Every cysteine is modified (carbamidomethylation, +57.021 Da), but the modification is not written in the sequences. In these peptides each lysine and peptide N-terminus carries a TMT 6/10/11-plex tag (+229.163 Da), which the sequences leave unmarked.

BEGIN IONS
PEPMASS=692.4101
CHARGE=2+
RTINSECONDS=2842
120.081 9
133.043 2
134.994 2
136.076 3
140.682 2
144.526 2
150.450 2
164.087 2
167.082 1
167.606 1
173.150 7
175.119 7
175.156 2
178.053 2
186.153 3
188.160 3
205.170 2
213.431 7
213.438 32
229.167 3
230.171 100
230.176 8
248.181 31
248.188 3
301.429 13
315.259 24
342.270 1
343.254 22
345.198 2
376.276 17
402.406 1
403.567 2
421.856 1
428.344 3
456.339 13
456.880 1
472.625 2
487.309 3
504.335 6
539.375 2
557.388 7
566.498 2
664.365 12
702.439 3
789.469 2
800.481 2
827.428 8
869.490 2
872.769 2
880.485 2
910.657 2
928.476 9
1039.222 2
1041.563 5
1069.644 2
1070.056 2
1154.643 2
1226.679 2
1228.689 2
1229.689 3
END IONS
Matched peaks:
230.171  cleaved tag
315.259  a1
343.254  b1
376.276  y1
456.339  b2
664.365  y3
928.476  y5
827.428  y4
557.388  b3
504.335  y2
1041.563  y6
487.309  y2-NH3
136.076  Y immonium
428.344  a2
702.439  b4-H2O
539.375  b3-H2O
133.043  C(cam) immonium
880.485  b5
Sequences that fit:
1) LLTYCQK: 0.99
Chemical formula: C57[13C]8H108N12[15N]2O16S
Mass error: +4.3 ppm
Share of listed intensity explained: 57%
Protein match: Anaphase-promoting complex subunit 5 (Anapc5, Q8BTZ4)
Position in protein: 552-558
Organism: Mus musculus
Measured neutral mass: 1382.806 Da

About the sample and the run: Sample: Mus musculus. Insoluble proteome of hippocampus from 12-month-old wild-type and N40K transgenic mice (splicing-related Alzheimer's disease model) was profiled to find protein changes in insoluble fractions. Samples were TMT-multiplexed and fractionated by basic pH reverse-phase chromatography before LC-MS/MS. Proteolytic enzyme: trypsin. Run on Q Exactive HF, fragmented with HCD.